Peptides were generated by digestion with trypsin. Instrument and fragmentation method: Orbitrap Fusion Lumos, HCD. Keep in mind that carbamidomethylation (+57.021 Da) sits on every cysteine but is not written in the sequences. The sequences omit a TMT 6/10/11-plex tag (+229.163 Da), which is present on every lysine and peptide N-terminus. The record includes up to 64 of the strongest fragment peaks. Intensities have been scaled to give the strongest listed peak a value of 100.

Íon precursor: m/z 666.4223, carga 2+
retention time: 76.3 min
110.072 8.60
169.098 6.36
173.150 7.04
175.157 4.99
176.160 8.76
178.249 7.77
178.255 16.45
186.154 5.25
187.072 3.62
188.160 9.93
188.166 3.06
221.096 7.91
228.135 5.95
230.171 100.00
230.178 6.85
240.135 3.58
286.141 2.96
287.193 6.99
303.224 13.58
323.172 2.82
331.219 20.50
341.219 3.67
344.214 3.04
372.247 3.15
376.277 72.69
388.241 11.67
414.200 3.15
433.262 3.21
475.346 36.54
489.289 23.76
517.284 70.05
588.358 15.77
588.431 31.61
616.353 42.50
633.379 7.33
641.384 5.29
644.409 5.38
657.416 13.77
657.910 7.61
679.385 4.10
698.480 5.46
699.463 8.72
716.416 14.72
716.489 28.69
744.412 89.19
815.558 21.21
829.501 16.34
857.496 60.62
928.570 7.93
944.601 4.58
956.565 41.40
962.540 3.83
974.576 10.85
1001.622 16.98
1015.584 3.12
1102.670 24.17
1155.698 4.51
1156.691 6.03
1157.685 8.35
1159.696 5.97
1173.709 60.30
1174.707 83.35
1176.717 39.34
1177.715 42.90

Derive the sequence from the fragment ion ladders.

Neutral mass 1330.830 Da (precursor m/z 666.4223, 2+).

y series, C-terminal residue first, counted from water plus a proton (19.018):
y1 376.277: +357.259 = K(+229.16)
y2 475.346: +99.069 = V
y3 588.431: +113.085 = L/I
y4 716.489: +128.058 = Q
y5 815.558: +99.069 = V
y6 944.601: +129.043 = E
y7 1001.622: +57.021 = G
Beyond the last y ion, up to the whole peptide (MH+): 330.22 = T with the terminal +229.16

b ions, from the N-terminus, starting at a proton (1.007):
b1 331.219: +330.212 = T with the terminal +229.16
b2 388.241: +57.022 = G
b3 517.284: +129.043 = E
b4 616.353: +99.069 = V
b5 744.412: +128.059 = Q
b6 857.496: +113.084 = L/I
b7 956.565: +99.069 = V
Difference between MH+ less water and the last b ion: 357.26 = K(+229.16)

The peptide matched here is TGEVQLVK; its mass is calculated as 1330.823 Da. The masses do not tell L from I, so that choice is not read from the ladders.

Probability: 99%
Fragment matches: 187.07 (internal GE), 228.14 (internal VQ), 230.17 (cleaved tag), 286.14 (internal GEV), 303.22 (a1+), 331.22 (b1+), 341.22 (internal VQL), 376.28 (y1+), 388.24 (b2+), 414.20 (internal GEVQ), 475.35 (y2+), 489.29 (a3+), 517.28 (b3+), 588.36 (a4+), 588.43 (y3+), 616.35 (b4+), 657.42 (parent-H2O++), 657.91 (parent-NH3++), 698.48 (y4-H2O+), 699.46 (y4-NH3+), 716.42 (a5+), 716.49 (y4+), 744.41 (b5+), 815.56 (y5+), 829.50 (a6+), 857.50 (b6+), 928.57 (a7+), 944.60 (y6+), 956.57 (b7+), 1001.62 (y7+)